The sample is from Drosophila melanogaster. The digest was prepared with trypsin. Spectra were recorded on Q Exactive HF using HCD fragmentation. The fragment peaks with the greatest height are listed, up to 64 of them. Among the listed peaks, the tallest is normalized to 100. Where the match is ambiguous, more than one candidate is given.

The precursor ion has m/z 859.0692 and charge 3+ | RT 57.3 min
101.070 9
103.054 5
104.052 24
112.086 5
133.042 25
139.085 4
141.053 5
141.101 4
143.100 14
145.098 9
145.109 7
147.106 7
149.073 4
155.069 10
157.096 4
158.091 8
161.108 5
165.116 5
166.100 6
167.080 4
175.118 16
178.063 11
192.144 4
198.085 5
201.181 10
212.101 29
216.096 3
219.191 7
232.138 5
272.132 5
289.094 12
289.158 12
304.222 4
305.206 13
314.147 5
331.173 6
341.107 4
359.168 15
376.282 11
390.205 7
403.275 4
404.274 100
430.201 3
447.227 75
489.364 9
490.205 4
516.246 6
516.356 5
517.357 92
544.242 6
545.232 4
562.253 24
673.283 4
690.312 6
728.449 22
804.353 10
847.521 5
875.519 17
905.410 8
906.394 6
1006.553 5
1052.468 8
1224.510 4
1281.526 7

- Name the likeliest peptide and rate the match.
  [iTRAQ8plex]-VIPNFMC[Carbamidomethyl]QGGDFTNQN[Deamidated]GTGGR, 99%

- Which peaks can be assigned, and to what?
  b_1 at 404.274 | b_2 at 517.357 | y_5 at 447.227 | int. PN at 212.101 | immonium C(cam) at 133.042 | immonium M at 104.052 | y_6 at 562.253 | b_4 at 728.449 | b_5 at 875.519 | y_1 at 175.118 | int. PNF at 359.168 | y_3 at 289.158 | int. C[Carbamidomethyl]Q at 289.094 | a_1 at 376.282 | y_8 at 804.353 | a_2 at 489.364 | immonium Q at 101.070 | y_1-NH3 at 158.091 | y_9 at 905.410 | y_10 at 1052.468 | y_13 at 1281.526 | y_4 at 390.205 | y_7 at 690.312 | y_6-H2O at 544.242 | b_6 at 1006.553 | y_3-NH3 at 272.132 | a_5 at 847.521 | immonium R-NH3 at 112.086 | int. TN-H2O at 198.085 | y_2 at 232.138 | y_7-NH3 at 673.283 | y_12 at 1224.510 | y_6-NH3 at 545.232 | int. PNFM at 490.205 | y_5-NH3 at 430.201 | int. TN at 216.096

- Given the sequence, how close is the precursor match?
  -1.6 ppm, based on a calculated m/z of 859.0705.